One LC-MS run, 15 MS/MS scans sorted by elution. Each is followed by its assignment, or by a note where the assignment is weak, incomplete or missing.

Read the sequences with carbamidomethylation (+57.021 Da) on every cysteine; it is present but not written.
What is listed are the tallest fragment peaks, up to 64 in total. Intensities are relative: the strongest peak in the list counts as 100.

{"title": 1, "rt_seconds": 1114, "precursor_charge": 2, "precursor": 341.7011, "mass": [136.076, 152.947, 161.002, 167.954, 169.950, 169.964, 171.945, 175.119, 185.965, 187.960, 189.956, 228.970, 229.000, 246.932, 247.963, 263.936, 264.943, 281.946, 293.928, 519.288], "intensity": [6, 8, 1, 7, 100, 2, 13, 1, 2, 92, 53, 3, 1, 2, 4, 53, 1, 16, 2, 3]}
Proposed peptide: not identified

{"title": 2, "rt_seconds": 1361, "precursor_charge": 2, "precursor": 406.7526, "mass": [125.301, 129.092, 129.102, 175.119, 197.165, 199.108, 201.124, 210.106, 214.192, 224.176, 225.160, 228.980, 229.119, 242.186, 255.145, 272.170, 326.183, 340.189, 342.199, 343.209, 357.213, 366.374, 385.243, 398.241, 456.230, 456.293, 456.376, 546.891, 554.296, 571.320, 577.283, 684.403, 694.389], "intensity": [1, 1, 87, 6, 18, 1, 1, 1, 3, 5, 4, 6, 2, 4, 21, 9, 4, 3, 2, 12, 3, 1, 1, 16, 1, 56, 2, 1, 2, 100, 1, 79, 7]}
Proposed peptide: KLDLAPR (near certain, 99%)
Monoisotopic mass: 811.4916 Da
Annotated peaks: 175.119 y1 +R; 272.170 y2 +P; 343.209 y3 +A; 456.293 y4 +L; 571.320 y5 +D; 684.403 y6 +L; 242.186 b2 +KL; 357.213 b3 +D; 255.145 y2-NH3; 326.183 y3-NH3; 554.296 y5-NH3; 224.176 b2-H2O; 225.160 b2-NH3; 340.189 b3-NH3; 214.192 a2; 398.241 precursor-NH3²⁺; 201.124 int. LD-CO; 229.119 int. LD

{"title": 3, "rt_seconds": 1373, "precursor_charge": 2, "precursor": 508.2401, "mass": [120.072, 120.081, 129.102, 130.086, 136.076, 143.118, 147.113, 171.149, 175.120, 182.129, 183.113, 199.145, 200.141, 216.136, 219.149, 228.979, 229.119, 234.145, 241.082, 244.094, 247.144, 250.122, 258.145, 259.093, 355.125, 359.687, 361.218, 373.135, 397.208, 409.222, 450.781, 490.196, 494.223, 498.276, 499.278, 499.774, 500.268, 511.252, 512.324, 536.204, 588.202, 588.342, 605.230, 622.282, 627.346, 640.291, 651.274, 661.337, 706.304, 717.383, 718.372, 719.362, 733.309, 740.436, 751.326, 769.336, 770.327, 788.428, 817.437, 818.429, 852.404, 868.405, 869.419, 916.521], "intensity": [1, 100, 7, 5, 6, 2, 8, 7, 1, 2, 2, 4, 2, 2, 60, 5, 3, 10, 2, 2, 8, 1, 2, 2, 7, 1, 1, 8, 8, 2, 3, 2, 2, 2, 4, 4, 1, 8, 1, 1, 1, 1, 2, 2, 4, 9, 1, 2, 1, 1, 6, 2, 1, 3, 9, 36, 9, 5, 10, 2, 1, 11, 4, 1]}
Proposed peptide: not identified

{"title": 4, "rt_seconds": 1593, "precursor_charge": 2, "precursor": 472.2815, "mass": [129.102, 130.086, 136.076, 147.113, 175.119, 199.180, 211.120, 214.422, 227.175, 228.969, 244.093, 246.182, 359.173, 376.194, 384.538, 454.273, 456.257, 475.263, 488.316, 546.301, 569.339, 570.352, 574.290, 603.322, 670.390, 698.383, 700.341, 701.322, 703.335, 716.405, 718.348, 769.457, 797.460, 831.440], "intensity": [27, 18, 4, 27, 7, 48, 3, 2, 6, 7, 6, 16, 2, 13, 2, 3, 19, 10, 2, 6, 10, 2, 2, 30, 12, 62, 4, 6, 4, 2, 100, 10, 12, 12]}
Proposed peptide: ARLDIEVK (very likely, 85%) or anything else (long shot, 15%)
Monoisotopic mass: 942.5498 Da
Annotated peaks: 147.113 y1 +K; 246.182 y2 +V; 488.316 y4 +IE; 716.405 y6 +LD; 456.257 b4; 569.339 b5 +I; 698.383 b6 +E; 797.460 b7 +V; 129.102 y1-H2O; 130.086 y1-NH3; 211.120 b2-NH3; 670.390 a6; 769.457 a7

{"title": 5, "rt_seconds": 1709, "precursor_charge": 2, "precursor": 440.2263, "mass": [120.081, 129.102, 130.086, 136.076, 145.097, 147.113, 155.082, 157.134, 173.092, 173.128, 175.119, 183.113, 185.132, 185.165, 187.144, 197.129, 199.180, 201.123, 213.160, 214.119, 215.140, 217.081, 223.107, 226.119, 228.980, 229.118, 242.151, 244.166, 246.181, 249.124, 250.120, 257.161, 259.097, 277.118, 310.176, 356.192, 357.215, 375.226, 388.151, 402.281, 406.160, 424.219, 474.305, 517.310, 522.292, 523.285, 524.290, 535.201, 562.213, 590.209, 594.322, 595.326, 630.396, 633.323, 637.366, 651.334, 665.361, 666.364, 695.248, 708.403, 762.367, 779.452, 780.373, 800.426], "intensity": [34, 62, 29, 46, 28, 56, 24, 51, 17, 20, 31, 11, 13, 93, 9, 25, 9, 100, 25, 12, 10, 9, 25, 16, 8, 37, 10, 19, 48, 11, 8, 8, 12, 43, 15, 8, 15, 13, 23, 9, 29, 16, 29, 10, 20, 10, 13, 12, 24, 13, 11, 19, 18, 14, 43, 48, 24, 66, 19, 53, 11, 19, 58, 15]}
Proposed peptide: VEEFEVK (very likely, 95%)
Monoisotopic mass: 878.4385 Da
Annotated peaks: 147.113 y1 +K; 246.181 y2 +V; 375.226 y3 +E; 522.292 y4 +F; 651.334 y5 +E; 780.373 y6 +E; 229.118 b2 +VE; 129.102 y1-H2O; 130.086 y1-NH3; 357.215 y3-H2O; 633.323 y5-H2O; 762.367 y6-H2O; 201.123 a2; 388.151 int. EEF-H2O; 406.160 int. EEF; 535.201 int. EEFE; 120.081 imm. F
Looks chimeric with: VLAAVNYK (2+), giving 213.160 b2; 310.176 y2; 424.219 y3; 523.285 y4; 594.322 y5; 665.361 y6

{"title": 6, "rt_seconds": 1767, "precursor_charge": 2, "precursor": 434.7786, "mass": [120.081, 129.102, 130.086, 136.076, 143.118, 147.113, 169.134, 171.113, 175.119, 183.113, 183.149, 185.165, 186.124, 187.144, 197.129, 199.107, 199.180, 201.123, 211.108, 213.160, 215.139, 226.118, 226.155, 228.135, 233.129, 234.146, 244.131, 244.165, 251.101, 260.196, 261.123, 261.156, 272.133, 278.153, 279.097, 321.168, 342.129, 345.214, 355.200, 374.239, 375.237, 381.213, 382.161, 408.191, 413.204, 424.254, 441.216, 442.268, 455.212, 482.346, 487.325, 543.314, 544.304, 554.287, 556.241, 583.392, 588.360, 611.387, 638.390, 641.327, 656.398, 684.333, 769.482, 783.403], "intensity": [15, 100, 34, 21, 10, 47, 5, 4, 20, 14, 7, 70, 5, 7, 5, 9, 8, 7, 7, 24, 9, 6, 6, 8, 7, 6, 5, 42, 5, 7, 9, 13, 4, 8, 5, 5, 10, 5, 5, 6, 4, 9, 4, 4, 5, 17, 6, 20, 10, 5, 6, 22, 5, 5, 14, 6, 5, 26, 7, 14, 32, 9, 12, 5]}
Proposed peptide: VLITPTPK (near certain, 99%)
Monoisotopic mass: 867.5430 Da
Annotated peaks: 147.113 y1 +K; 244.165 y2 +P; 345.214 y3 +T; 442.268 y4 +P; 543.314 y5 +T; 656.398 y6 +I; 769.482 y7 +L; 213.160 b2 +VL; 129.102 y1-H2O; 130.086 y1-NH3; 226.155 y2-H2O; 424.254 y4-H2O; 638.390 y6-H2O; 185.165 a2

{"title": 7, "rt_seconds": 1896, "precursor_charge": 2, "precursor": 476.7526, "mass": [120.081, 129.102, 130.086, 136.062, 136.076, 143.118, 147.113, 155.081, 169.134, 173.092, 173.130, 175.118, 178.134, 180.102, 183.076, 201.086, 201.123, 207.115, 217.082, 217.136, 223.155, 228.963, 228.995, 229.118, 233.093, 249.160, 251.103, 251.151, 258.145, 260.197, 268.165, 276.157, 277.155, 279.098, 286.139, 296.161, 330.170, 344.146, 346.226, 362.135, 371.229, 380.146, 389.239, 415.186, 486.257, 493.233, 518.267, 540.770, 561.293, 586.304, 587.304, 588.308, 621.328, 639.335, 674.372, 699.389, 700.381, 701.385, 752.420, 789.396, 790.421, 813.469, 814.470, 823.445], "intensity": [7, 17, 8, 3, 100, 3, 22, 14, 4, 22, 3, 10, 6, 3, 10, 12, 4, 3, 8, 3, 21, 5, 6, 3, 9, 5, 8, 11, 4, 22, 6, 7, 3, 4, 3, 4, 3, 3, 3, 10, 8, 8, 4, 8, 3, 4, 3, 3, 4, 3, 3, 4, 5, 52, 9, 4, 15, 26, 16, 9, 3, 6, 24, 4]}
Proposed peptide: EAIYSEIK (very likely, 95%)
Monoisotopic mass: 951.4913 Da
Annotated peaks: 147.113 y1 +K; 260.197 y2 +I; 389.239 y3 +E; 639.335 y5 +YS; 752.420 y6 +I; 201.086 b2 +EA; 129.102 y1-H2O; 130.086 y1-NH3; 371.229 y3-H2O; 621.328 y5-H2O; 183.076 b2-H2O; 296.161 b3-H2O; 173.092 a2; 217.082 int. SE; 233.093 int. YS-H2O; 249.160 int. IY-CO; 251.103 int. YS; 277.155 int. IY; 362.135 int. YSE-H2O; 380.146 int. YSE; 493.233 int. IYSE; 136.076 imm. Y

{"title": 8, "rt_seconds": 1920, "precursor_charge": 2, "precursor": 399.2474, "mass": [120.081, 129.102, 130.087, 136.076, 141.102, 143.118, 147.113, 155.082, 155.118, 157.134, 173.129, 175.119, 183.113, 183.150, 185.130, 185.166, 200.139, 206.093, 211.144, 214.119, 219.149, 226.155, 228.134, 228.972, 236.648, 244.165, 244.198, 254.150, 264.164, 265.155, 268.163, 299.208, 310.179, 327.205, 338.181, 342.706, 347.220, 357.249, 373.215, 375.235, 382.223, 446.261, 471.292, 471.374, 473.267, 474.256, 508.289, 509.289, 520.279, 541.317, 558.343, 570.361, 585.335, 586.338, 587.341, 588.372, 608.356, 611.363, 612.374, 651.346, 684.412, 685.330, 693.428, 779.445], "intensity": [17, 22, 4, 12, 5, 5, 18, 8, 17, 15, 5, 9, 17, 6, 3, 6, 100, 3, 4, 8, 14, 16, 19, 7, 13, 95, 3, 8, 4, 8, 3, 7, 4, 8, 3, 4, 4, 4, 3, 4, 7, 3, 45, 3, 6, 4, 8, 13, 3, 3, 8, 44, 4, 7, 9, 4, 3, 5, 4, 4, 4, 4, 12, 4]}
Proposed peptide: NLVGGLPK (likely, 70%) or anything else (long shot, 30%)
Annotated peaks: 147.113 y1 +K; 244.165 y2 +P; 357.249 y3 +L; 471.292 y5 +GG; 570.361 y6 +V; 228.134 b2 +NL; 327.205 b3 +V; 129.102 y1-H2O; 130.087 y1-NH3; 226.155 y2-H2O; 310.179 b3-NH3; 200.139 a2; 299.208 a3; 183.150 int. LP-CO; 211.144 int. LP; 214.119 int. VGG; 268.163 int. GLP

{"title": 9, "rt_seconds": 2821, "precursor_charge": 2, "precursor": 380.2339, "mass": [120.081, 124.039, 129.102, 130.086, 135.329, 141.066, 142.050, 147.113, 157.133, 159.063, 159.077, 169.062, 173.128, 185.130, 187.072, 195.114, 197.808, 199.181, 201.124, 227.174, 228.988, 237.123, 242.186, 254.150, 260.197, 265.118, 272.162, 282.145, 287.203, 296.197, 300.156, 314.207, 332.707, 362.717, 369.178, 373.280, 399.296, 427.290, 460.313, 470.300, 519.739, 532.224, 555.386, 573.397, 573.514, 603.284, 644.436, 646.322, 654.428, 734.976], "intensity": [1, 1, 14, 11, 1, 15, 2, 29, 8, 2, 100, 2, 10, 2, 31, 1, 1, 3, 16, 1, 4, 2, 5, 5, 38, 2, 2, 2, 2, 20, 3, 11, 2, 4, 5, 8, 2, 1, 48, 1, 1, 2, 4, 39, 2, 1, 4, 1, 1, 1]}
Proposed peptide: DALSILK (very likely, 95%)
Monoisotopic mass: 758.4538 Da
Annotated peaks: 147.113 y1 +K; 260.197 y2 +L; 373.280 y3 +I; 460.313 y4 +S; 573.397 y5 +L; 287.203 y5²⁺; 644.436 y6 +A; 187.072 b2 +DA; 300.156 b3 +L; 129.102 y1-H2O; 130.086 y1-NH3; 242.186 y2-H2O; 555.386 y5-H2O; 314.207 y6-NH3²⁺; 169.062 b2-H2O; 282.145 b3-H2O; 369.178 b4-H2O; 159.077 a2; 272.162 a3; 157.133 int. AL-CO; 173.128 int. LS-CO; 185.130 int. AL; 199.181 int. IL-CO; 201.124 int. LS; 227.174 int. IL; 427.290 int. LSIL

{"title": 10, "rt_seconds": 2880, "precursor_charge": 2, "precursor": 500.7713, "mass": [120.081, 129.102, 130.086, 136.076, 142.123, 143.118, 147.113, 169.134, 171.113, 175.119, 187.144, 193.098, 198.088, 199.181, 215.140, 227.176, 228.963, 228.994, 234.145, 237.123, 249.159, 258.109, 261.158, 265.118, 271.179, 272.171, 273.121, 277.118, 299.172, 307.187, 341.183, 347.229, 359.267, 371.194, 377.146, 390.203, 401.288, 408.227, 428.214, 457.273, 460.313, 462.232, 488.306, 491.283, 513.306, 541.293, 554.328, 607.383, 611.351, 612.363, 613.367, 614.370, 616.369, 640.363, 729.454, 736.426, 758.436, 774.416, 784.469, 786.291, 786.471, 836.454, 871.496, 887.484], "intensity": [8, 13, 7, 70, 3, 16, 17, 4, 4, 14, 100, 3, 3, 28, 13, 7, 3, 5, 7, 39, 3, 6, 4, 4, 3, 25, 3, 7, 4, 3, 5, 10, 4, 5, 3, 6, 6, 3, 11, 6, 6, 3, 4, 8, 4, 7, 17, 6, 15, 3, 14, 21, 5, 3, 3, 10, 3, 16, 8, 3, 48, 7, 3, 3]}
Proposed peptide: TYEFLLSK (very likely, 95%)
Monoisotopic mass: 999.5277 Da
Annotated peaks: 147.113 y1 +K; 234.145 y2 +S; 347.229 y3 +L; 460.313 y4 +L; 607.383 y5 +F; 736.426 y6 +E; 265.118 b2 +TY; 129.102 y1-H2O; 130.086 y1-NH3; 237.123 a2; 390.203 int. EFL; 120.081 imm. F; 136.076 imm. Y
Looks chimeric with: TLGIQELVK (2+), giving 215.140 b2; 359.267 y3; 488.306 y4; 513.306 b5; 616.369 y5; 729.454 y6; 786.471 y7

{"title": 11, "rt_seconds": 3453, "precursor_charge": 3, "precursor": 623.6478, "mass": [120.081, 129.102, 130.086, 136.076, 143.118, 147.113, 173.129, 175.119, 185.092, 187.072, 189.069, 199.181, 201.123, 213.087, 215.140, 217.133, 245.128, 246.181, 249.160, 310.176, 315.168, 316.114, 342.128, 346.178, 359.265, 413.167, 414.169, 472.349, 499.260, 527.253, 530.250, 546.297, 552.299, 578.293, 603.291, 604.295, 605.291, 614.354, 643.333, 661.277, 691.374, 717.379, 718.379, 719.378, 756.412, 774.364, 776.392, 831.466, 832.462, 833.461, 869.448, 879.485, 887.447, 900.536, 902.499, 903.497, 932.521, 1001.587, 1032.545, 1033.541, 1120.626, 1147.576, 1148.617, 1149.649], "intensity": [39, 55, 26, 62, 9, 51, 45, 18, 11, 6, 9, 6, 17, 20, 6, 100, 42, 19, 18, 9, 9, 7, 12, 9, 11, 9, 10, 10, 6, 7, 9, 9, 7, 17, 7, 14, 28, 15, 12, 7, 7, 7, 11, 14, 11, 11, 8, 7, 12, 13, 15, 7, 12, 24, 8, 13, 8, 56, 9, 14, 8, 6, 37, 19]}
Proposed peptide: MGEDSTKLQDIVELYK (very likely, 90%)
Monoisotopic mass: 1867.9237 Da
Annotated peaks: 147.113 y1 +K; 310.176 y2 +Y; 552.299 y4 +EL; 879.485 y7 +DIV; 1120.626 y9 +LQ; 869.448 y15²⁺; 189.069 b2 +MG; 129.102 y1-H2O; 130.086 y1-NH3; 136.076 imm. Y

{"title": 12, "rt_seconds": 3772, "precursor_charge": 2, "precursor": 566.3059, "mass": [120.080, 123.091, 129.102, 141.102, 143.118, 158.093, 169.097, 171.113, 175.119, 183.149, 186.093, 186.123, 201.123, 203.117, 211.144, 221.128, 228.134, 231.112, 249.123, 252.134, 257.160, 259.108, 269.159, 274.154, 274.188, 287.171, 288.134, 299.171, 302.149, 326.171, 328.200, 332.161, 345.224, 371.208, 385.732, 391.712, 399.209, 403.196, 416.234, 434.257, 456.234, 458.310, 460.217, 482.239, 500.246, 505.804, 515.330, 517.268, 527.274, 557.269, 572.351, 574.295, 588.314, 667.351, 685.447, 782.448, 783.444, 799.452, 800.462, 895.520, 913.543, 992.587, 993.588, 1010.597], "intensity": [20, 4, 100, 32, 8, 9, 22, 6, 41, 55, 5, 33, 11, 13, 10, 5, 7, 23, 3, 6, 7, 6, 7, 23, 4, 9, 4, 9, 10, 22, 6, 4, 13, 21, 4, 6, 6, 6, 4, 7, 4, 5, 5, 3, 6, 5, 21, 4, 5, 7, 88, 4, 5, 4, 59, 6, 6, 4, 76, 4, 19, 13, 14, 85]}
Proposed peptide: none found

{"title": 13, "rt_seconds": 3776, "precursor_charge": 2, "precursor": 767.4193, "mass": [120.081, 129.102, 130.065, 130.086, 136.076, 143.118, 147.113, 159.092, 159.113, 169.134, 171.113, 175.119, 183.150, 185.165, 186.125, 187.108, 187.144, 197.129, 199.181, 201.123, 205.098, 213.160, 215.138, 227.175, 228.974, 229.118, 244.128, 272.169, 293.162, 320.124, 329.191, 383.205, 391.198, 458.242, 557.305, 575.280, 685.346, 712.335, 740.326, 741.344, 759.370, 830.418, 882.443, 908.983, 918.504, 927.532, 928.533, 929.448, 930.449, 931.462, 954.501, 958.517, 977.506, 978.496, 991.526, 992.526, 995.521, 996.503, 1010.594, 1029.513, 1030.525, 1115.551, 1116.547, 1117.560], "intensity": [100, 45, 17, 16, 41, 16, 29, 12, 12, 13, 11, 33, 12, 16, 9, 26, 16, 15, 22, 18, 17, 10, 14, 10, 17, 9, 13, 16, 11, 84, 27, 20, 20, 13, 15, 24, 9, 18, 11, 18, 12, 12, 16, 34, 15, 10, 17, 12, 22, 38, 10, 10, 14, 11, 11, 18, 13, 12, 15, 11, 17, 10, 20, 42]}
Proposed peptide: none found

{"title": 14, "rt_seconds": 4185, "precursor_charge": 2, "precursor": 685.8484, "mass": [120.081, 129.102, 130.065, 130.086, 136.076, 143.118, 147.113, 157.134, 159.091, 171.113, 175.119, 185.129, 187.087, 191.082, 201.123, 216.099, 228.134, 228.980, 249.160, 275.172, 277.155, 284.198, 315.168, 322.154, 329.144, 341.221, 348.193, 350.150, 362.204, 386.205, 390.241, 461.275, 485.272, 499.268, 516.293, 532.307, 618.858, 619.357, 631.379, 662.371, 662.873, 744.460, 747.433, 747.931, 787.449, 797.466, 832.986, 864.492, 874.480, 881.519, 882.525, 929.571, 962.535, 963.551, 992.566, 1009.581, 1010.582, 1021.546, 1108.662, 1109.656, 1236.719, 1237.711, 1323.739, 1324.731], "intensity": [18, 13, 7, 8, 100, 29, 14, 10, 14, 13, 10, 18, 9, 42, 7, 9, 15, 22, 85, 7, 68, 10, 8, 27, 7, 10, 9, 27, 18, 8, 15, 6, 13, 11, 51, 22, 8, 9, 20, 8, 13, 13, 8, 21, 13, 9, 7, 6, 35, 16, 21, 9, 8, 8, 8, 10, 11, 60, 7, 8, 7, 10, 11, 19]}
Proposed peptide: YWFSTGIPPFR (very likely, 90%)
Monoisotopic mass: 1369.6819 Da
Annotated peaks: 175.119 y1 +R; 516.293 y4 +PPF; 787.449 y7 +TGI; 874.480 y8 +S; 1021.546 y9 +F; 350.150 b2 +YW; 499.268 y4-NH3; 322.154 a2; 120.081 imm. F; 136.076 imm. Y; 159.091 imm. W

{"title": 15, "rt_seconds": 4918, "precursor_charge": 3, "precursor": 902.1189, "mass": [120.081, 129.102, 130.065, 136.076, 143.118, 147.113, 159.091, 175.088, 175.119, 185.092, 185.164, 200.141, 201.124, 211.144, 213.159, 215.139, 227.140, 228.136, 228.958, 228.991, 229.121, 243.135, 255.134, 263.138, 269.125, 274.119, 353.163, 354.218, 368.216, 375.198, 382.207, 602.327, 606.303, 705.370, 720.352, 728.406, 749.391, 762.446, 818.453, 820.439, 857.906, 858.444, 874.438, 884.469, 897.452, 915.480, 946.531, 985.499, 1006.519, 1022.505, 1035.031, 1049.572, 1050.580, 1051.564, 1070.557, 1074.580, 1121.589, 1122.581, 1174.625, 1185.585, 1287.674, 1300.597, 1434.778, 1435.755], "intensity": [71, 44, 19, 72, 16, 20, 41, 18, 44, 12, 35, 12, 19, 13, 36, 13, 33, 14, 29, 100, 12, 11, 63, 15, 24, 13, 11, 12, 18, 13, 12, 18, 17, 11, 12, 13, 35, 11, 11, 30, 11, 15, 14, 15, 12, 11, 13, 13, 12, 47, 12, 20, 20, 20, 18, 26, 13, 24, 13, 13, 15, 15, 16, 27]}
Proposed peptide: no reliable match

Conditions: Sample details: organism: Metallosphaera javensis; material: whole cells; treatment: none (host monoculture). The protease used was trypsin. Mass spectrometer: Orbitrap Exploris 480. Fragmentation method: HCD.